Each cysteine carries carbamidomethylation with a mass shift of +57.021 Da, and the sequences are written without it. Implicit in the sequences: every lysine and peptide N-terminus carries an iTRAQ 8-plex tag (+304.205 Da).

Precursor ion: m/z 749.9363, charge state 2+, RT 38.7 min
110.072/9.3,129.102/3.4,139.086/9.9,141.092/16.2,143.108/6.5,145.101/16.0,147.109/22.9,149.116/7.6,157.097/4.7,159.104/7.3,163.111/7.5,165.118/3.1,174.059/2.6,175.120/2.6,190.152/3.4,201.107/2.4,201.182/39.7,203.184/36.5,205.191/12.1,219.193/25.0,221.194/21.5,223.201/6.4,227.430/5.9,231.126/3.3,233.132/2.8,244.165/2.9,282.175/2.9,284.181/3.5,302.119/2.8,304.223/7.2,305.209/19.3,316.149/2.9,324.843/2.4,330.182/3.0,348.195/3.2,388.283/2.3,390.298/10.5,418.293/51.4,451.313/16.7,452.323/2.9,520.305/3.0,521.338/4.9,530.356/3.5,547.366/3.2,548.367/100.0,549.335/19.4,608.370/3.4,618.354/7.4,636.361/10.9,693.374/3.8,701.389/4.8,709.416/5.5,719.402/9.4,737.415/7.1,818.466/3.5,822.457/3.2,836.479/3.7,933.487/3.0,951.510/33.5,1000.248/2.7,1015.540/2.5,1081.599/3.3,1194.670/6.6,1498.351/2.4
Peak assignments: 548.367 y2 | 418.293 b1 | 951.510 b6 | 549.335 b2 | 305.209 whole tag | 451.313 y1 | 636.361 b3 | 390.298 a1 | 719.402 b4-H2O | 618.354 b3-H2O | 737.415 b4 | 709.416 a4 | 521.338 a2 | 836.479 b5 | 818.466 b5-H2O | 530.356 y2-H2O | 608.370 a3 | 1081.599 y7 | 933.487 b6-H2O | 316.149 int(TVD)
Candidates:
- LMSTVDPK (very high)
Modified residues: only the fixed ones | Chemical formula: C52[13C]14H115N15[15N]2O19S | Precursor error: -7.1 ppm | Intensity explained: 48% | Cleavages seen: 7 of 7 | Observed mass: 1497.858 Da

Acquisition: Organism of origin: Capra hircus. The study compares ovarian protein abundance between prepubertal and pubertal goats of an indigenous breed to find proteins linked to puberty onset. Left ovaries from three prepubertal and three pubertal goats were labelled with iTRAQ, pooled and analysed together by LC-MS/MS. Conditions of this sample: strain: Anhui white goat; material: ovary; itraq mix: prepubertal and pubertal ovaries. Proteins were subjected to digestion with trypsin. Acquisition was done on Q Exactive HF.